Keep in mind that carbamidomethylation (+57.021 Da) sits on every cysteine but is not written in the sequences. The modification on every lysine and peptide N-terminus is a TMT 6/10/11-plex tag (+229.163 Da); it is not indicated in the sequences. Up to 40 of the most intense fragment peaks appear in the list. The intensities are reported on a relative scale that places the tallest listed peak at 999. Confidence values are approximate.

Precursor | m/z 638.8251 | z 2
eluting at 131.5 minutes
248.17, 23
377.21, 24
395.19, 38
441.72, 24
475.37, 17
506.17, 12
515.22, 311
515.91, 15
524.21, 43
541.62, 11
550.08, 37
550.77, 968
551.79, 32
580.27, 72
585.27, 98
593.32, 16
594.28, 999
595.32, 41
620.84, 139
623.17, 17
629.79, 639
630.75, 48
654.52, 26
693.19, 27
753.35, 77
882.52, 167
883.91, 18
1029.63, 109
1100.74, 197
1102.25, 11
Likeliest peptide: GFGYVEFASA
Confidence: near certain, 99%
Modified residues: only the fixed ones
Mass error: +1.4 ppm
Backbone bonds with an ion: 5 of 9
Protein: Nucleolin S homeolog (PAPYR_8034, A0ABQ8UBH7)
Location: 209-218
Specificity: one end was not made by the enzyme
Matched peaks:
248.17, 23 (y3)
377.21, 24 (y4-H2O)
395.19, 38 (y4)
441.72, 24 (?)
475.37, 17 (?)
506.17, 12 (?)
515.22, 311 (?)
515.91, 15 (?)
524.21, 43 (y5)
541.62, 11 (?)
550.08, 37 (?)
550.77, 968 (?)
551.79, 32 (?)
580.27, 72 (?)
585.27, 98 (?)
593.32, 16 (?)
594.28, 999 (?)
595.32, 41 (?)
620.84, 139 (?)
623.17, 17 (?)
629.79, 639 (precursor-H2O++)
630.75, 48 (?)
654.52, 26 (b4)
693.19, 27 (?)
753.35, 77 (b5)
882.52, 167 (b6)
883.91, 18 (?)
1029.63, 109 (b7)
1100.74, 197 (b8)
1102.25, 11 (?)

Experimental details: Origin (species): Paratrimastix pyriformis. Digestion enzyme: trypsin. Fragmentation: CID; instrument: Orbitrap Fusion. Fragment m/z values are accurate only to about 0.5.